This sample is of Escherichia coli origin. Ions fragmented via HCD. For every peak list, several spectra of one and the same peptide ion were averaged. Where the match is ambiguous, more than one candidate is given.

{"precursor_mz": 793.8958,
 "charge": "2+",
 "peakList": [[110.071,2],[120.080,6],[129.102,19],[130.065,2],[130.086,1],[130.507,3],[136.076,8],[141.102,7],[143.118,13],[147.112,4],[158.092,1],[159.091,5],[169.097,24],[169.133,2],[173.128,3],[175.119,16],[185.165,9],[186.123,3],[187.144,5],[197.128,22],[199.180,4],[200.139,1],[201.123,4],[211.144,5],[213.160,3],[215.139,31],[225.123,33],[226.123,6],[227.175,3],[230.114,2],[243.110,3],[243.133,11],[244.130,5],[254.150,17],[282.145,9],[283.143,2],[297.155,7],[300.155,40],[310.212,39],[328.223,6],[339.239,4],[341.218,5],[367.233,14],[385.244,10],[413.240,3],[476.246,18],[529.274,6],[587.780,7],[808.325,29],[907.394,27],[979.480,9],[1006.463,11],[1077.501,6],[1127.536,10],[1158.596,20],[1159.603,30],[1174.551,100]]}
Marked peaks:
internal PA-28 141.102
y1-17 158.092
internal PA 169.097
y1 175.119
internal IP 211.144
a2 215.139
b2-18 225.123
b2-18 13C 226.123
b2 243.133
b3-18 282.145
b3-18 13C 283.143
b3 300.155
internal PAVV 367.233
a4 385.244
b4 413.240
y4 476.246
y12^2 587.780
y8 808.325
y9 907.394
y10 1006.463
y11 1077.501
y12 1174.551
Peptide: ELGIPAVVGCGDATER 99%
Mods: none | Elemental formula: C66H111N19O24S | Theoretical neutral mass: 1585.7770 Da | Species: Escherichia coli